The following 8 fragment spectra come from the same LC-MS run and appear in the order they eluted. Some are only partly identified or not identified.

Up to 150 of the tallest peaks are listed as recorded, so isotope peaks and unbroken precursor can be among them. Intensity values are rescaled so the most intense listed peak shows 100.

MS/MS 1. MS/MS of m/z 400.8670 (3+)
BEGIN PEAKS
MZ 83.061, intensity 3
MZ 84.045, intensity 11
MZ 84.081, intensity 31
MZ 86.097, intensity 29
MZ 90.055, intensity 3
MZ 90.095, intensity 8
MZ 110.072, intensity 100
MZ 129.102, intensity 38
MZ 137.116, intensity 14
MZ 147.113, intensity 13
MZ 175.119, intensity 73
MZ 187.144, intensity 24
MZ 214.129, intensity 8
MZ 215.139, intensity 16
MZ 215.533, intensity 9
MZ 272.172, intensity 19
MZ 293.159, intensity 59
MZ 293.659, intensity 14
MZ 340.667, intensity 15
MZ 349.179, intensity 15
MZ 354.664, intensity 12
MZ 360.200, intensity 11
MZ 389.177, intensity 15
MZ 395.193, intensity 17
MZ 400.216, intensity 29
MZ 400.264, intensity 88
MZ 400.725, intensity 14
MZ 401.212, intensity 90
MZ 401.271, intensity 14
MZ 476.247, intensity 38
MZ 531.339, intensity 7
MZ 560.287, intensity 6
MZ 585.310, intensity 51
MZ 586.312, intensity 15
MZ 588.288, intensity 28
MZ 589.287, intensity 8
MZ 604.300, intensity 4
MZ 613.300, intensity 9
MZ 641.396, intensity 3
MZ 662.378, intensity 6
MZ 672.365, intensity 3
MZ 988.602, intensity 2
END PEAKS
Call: GRYPNHSVDR
Match confidence: 70%
Peak assignments: 175.119 (y1+), 476.247 (y4+), 613.300 (y5+), 214.129 (b2+), 588.288 (b5+), 354.664 (b6-NH3++), 395.193 (precursor-NH3+++), 110.072 (immonium H), 589.287 (b5+ 13C)

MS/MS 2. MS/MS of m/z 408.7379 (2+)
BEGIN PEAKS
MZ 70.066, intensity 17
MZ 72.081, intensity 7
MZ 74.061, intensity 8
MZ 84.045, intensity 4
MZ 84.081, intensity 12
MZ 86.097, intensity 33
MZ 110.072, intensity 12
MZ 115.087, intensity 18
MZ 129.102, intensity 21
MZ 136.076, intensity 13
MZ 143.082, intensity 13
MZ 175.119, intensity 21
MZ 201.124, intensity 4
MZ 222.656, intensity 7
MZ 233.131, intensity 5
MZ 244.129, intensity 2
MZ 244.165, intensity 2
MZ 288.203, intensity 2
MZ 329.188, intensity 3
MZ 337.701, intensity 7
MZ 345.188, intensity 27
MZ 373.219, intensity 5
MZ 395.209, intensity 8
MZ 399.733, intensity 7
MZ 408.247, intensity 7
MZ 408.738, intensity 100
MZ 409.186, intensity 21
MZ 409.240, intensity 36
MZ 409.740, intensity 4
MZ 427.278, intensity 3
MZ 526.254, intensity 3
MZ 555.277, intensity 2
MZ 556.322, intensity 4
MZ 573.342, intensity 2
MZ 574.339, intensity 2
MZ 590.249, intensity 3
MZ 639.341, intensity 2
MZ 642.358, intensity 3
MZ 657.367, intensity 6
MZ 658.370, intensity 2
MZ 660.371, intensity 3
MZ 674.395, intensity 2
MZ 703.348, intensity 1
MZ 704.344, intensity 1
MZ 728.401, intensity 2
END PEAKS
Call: RTSSPLR
Match confidence: 50%
Runners-up: AATLRER (confidence 10%)
Peak assignments for the first candidate: 175.119 (y1+), 288.203 (y2+), 660.371 (y6+), 345.188 (b3+), 642.358 (b6+), 399.733 (precursor-H2O++), 408.738 (precursor++), 70.066 (immonium P), 74.061 (immonium T), 86.097 (immonium L/I), 409.240 (precursor++ 13C), 409.740 (precursor++ 13C2)

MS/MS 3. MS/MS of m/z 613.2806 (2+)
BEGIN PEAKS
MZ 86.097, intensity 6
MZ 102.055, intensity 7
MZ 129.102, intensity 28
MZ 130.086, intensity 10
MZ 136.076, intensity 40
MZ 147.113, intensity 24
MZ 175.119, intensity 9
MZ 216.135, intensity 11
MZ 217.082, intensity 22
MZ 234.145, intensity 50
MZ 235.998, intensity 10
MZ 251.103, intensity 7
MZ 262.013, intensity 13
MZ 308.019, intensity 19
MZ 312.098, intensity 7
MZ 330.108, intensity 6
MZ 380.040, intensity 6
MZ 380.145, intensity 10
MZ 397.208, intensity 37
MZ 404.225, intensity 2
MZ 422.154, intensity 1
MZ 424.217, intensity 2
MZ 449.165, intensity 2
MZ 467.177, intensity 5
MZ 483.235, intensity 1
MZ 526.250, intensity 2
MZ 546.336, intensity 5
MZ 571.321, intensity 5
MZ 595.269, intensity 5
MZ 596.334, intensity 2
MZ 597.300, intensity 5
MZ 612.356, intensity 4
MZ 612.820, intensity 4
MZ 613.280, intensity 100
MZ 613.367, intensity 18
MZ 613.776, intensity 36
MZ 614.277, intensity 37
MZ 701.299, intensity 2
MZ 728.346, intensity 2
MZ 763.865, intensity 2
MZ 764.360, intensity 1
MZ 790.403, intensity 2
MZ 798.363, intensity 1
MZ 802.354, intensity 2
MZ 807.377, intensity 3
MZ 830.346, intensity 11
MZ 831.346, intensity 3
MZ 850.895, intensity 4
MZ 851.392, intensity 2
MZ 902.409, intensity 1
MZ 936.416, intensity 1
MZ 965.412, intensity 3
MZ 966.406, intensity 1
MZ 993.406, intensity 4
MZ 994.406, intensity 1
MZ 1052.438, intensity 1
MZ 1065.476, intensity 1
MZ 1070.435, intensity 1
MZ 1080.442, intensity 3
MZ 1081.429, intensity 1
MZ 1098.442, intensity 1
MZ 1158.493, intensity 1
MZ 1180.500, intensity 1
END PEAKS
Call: unknown

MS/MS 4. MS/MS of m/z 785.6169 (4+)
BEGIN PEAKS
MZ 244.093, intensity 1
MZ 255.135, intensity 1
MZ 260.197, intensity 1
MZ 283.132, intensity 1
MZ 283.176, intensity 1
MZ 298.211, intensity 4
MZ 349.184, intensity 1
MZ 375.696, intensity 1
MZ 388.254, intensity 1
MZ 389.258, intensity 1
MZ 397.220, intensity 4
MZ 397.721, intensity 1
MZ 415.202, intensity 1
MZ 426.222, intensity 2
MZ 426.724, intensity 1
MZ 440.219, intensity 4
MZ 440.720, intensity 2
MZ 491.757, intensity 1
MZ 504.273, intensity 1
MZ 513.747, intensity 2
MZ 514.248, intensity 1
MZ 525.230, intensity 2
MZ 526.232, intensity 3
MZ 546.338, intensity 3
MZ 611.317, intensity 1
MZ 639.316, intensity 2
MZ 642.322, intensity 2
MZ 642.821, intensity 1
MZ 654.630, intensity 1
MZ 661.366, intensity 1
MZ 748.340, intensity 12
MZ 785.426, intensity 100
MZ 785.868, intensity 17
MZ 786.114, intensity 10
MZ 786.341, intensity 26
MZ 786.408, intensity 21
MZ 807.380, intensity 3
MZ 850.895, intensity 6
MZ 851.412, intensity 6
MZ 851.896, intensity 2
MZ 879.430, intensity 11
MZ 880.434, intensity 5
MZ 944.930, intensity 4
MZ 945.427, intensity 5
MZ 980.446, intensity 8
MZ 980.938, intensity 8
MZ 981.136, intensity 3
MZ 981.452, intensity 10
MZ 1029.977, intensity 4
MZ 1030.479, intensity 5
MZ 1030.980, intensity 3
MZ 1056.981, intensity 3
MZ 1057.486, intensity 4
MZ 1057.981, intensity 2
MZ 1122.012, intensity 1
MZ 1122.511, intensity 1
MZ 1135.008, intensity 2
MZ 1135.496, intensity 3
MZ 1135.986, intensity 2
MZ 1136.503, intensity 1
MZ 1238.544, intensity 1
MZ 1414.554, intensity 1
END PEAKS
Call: unidentified

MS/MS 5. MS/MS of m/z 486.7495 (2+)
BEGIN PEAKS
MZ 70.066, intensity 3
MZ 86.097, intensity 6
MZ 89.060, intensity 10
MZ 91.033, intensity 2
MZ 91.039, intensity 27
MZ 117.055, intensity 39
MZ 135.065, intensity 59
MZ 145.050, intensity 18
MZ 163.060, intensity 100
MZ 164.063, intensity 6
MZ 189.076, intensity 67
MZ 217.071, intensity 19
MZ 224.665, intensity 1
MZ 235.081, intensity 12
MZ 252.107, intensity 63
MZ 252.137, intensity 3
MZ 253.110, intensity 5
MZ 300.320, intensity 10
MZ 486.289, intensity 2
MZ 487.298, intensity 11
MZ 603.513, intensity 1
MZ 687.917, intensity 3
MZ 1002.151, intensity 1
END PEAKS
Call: unassigned

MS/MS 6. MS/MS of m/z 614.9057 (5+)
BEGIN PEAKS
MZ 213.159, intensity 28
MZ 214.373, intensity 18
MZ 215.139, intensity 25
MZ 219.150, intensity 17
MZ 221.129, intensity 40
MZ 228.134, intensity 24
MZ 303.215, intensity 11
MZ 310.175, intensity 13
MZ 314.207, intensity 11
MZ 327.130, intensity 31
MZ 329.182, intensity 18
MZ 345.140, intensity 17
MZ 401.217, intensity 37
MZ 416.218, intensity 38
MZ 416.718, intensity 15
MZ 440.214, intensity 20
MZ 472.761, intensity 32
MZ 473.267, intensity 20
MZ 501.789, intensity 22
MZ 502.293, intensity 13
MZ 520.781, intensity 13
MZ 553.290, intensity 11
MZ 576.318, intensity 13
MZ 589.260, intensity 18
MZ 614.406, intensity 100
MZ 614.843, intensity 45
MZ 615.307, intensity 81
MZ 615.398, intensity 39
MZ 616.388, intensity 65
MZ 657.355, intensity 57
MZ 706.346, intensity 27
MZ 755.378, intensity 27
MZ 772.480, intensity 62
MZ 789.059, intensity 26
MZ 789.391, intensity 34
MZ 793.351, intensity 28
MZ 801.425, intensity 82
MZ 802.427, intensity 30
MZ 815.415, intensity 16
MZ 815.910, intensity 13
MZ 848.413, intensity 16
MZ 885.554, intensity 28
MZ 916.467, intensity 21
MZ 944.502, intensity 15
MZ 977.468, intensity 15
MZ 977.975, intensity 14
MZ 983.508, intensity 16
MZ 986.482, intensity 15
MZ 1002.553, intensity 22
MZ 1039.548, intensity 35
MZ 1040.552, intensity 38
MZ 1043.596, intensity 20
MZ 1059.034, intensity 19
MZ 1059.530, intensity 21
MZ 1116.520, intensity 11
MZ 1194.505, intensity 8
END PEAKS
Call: unassigned

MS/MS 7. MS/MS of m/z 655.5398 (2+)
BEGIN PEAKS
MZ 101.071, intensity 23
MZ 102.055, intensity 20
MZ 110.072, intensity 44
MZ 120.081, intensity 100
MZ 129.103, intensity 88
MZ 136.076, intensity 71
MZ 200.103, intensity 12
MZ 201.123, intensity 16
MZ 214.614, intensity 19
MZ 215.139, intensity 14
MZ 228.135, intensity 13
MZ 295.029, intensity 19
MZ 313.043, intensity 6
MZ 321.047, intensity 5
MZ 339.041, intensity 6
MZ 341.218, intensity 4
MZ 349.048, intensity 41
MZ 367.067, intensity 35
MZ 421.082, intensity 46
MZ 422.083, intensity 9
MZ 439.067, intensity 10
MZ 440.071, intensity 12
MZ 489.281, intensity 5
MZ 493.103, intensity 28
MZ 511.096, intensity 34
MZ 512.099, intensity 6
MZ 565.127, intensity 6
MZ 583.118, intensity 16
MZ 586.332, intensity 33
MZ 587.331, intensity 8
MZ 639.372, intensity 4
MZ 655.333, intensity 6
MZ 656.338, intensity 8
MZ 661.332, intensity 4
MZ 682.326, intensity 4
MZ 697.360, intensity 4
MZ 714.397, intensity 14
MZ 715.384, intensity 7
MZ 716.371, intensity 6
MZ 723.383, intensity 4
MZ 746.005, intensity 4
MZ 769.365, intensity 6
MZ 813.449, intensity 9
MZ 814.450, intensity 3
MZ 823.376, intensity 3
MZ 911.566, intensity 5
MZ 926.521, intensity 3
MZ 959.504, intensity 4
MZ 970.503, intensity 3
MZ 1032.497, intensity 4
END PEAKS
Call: unassigned

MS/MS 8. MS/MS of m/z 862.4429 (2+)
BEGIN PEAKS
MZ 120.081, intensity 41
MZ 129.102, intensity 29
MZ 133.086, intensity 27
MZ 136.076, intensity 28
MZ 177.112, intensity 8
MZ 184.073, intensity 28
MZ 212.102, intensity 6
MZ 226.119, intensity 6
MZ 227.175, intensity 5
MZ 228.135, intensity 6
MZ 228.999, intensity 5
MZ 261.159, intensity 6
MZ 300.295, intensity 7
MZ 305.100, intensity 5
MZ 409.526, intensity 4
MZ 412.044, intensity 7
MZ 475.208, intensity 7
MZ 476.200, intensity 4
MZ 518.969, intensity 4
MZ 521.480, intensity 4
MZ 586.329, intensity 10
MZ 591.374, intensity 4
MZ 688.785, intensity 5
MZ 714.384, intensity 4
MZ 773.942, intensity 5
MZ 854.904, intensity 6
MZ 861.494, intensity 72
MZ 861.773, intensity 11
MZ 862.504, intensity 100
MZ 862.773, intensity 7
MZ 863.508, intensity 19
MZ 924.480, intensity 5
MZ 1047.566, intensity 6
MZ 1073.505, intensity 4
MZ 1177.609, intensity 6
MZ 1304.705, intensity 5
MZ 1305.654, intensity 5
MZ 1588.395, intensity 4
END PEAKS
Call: unassigned

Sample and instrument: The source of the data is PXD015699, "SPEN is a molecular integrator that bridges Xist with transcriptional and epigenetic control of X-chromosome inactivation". Sample source (organism): Mus musculus. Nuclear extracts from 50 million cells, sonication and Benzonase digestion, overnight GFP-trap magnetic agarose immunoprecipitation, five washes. Sample details: material: nuclear extract; extract: GFP-trap immunoprecipitate. Enzymatic digestion was performed using trypsin. Acquisition details: instrument Q Exactive HF-X, fragmentation HCD.